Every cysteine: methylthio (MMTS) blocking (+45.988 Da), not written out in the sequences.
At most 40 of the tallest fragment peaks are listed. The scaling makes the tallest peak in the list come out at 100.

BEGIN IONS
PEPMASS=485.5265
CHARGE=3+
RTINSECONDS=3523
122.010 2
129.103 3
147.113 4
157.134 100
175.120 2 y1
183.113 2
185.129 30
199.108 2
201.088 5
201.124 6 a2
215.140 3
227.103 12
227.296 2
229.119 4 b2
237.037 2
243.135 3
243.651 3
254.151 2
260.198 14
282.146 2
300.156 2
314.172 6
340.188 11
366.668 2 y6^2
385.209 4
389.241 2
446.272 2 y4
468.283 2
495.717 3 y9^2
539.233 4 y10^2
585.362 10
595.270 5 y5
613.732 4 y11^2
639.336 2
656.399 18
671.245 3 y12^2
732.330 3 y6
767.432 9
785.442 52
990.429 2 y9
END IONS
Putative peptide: LDCSGSNHCTGLR
Match confidence: 90%
Molecular formula: C54H91N19O20S4
Theoretical neutral mass: 1453.5571 Da
Backbone bonds with an ion: 8 of 12
Neutral mass: 1453.558 Da
Order not fixed by the main ion series: G5-N7, T10-L12

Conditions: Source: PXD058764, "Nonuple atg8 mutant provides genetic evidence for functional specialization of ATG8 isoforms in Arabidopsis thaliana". The sample material stems from Arabidopsis thaliana. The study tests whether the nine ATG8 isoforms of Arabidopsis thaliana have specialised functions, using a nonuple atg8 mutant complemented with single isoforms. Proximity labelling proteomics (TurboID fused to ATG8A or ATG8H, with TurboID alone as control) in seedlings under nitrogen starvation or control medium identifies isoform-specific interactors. Sample details: strain: Col-0; material: seedlings, 7-day-old; extract: streptavidin pull-down of biotinylated proteins, on-bead trypsin digest. enzyme=trypsin. Spectra were recorded on Orbitrap Exploris 480 using HCD fragmentation.